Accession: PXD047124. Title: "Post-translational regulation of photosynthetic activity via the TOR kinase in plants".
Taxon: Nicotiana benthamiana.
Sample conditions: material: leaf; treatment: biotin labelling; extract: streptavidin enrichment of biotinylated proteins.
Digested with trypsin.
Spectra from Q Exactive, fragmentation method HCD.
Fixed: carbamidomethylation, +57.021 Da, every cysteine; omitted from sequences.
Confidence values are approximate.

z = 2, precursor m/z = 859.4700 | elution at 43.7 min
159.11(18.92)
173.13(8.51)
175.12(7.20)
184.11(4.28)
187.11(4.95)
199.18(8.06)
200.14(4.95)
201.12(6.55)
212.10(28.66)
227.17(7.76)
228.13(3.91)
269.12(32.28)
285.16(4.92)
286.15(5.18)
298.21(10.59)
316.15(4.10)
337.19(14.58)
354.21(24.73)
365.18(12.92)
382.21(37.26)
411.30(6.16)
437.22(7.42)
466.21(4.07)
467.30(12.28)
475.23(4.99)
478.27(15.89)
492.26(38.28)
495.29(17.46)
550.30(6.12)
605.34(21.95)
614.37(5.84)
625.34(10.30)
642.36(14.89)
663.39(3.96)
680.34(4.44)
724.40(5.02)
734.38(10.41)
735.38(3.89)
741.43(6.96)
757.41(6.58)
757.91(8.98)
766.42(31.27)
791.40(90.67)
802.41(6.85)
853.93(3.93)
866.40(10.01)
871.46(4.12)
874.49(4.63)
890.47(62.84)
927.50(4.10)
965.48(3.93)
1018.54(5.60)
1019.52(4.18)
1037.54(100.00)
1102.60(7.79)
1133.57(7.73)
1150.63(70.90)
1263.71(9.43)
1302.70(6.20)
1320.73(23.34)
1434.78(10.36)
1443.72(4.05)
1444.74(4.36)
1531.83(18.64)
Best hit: SVPNGLLFVGELPYGR, 99%
PTMs: none
Molecular formula: C80H124N20O22
Calculated monoisotopic mass: 1716.9199 Da
Precursor error: +3.2 ppm
Matched intensity: 74%
Bond coverage: 12 of 15
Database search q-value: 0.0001
Order taken from the database: S1-V2, P13-G15
Ion assignments: 1037.54 is y9, 791.40 is y7, 1150.63 is y10, 890.47 is y8, 492.26 is y4, 382.21 is int. PNGL, 269.12 is int. PNG, 766.42 is y14^2+, 212.10 is int. PN, 1320.73 is y12, 605.34 is y5, 159.11 is a2, 1531.83 is y14, 495.29 is int. PNGLL, 642.36 is int. PNGLLF, 734.38 is y6, 1434.78 is y13, 1263.71 is y11, 757.91 is y14-NH3^2+, 199.18 is int. LL-CO, 227.17 is int. LL, 437.22 is b5-H2O, 175.12 is y1, 757.41 is y14-H2O^2+, 550.30 is b6-H2O, 475.23 is y4-NH3, 187.11 is b2, 285.16 is int. NGL, 184.11 is int. PN-CO, 663.39 is b7-H2O